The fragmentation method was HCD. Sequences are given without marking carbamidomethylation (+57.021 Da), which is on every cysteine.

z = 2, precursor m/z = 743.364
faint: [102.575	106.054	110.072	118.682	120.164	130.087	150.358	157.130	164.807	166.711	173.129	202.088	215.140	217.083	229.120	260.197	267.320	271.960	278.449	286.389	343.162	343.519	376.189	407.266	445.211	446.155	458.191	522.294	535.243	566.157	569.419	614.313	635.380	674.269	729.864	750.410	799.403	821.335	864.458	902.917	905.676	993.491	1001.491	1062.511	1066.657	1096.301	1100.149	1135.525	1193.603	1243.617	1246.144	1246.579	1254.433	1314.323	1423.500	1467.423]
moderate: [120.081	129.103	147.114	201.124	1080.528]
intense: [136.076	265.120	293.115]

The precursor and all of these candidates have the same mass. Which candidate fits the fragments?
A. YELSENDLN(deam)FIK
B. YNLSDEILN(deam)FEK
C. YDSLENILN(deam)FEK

A, that is, YELSENDLN(deam)FIK. The b and y ion matches total 11 for A, 1 for B and 1 for C.

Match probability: 0.99
Peak assignments: 120.081 [F immonium] | 129.103 [y1-H2O] | 130.087 [y1-NH3] | 136.076 [Y immonium] | 147.114 [y1] | 173.129 [int(LS-CO)] | 201.124 [int(LS)] | 217.083 [int(SE)] | 229.120 [int(DL)] | 260.197 [y2] | 265.120 [a2] | 293.115 [b2] | 343.162 [int(NDL)] | 376.189 [int(LN(deam)F)] | 407.266 [y3] | 446.155 [int(SEND)] | 458.191 [int(NDLN(deam))] | 522.294 [y4] | 635.380 [y5] | 750.410 [y6] | 864.458 [y7] | 993.491 [y8] | 1062.511 [y9-H2O] | 1080.528 [y9] | 1193.603 [y10]